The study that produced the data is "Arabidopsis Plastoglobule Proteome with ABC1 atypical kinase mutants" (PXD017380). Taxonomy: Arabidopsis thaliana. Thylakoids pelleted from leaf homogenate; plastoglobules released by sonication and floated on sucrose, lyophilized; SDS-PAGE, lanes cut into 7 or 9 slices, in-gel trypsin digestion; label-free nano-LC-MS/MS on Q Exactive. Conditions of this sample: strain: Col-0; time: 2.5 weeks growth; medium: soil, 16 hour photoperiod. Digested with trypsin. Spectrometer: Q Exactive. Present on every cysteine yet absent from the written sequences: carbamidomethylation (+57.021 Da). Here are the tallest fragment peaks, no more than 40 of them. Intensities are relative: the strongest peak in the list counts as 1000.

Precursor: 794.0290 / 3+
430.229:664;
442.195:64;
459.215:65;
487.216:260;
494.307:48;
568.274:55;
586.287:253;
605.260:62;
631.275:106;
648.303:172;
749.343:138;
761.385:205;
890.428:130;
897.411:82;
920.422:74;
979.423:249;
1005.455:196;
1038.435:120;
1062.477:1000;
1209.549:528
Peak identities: {"430.229": "y4", "487.216": "b5", "568.274": "b6-H2O", "586.287": "b6", "631.275": "y5-NH3", "648.303": "y5", "749.343": "b7", "761.385": "y6", "890.428": "y7", "1005.455": "y8", "1062.477": "y9", "1209.549": "y10"}
Call: SGDQVVYTSSFFGDELW[Dioxidation]PADK (0.90)
Modifications: dioxidation on W17; Theoretical neutral mass: 2379.0543 Da; Precursor mass error: +4.6 ppm; Intensity explained: 83%; Bond coverage: 10 of 20; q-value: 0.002; Observed mass: 2379.065 Da; Order taken from the database: S1-V5, T8-F11, P18-K21